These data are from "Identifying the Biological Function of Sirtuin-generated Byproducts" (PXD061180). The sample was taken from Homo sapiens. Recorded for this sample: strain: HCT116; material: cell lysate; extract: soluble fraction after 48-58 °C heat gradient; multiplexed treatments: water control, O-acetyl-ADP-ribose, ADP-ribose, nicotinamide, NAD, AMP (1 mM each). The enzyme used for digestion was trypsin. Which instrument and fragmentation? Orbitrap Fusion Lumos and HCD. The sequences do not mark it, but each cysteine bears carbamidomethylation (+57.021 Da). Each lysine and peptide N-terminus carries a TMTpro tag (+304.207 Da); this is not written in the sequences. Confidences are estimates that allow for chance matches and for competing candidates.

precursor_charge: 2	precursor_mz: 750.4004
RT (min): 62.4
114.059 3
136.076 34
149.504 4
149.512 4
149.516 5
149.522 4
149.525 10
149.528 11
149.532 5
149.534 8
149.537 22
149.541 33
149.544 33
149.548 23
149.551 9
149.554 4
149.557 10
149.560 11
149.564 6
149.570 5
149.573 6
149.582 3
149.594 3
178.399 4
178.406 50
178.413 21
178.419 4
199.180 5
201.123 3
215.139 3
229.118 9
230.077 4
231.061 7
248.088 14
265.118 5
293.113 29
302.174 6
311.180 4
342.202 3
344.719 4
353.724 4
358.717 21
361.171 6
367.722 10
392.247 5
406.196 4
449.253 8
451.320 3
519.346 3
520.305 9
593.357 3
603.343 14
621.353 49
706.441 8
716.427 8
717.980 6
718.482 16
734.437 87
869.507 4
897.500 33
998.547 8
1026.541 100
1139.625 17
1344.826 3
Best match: SQTIYEIIDN
Probability correct: 0.99
Mods: only the fixed ones
Chemical formula: C60[13C]7H107N13[15N]2O23
Theoretical neutral mass: 1498.7840 Da
Bonds covered: 8 of 9
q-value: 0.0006
Source protein: Phosphoserine aminotransferase (PSAT1, Q9Y617)
Specificity: one end was not made by the enzyme
Annotated peaks: 136.08: imm. Y | 201.12: internal ID-28 | 215.14: internal TI | 229.12: internal ID | 230.08: y2-18 | 231.06: y2-17 | 248.09: y2 | 265.12: internal YE-28 | 293.11: internal YE | 342.20: internal IID | 361.17: y3 | 392.25: b1 | 406.20: internal IYE | 520.31: b2 | 593.36: a3 | 603.34: b3-18 | 621.35: b3 | 706.44: a4 | 716.43: b4-18 | 734.44: b4 | 869.51: a5 | 897.50: b5 | 998.55: a6 | 1026.54: b6 | 1139.63: b7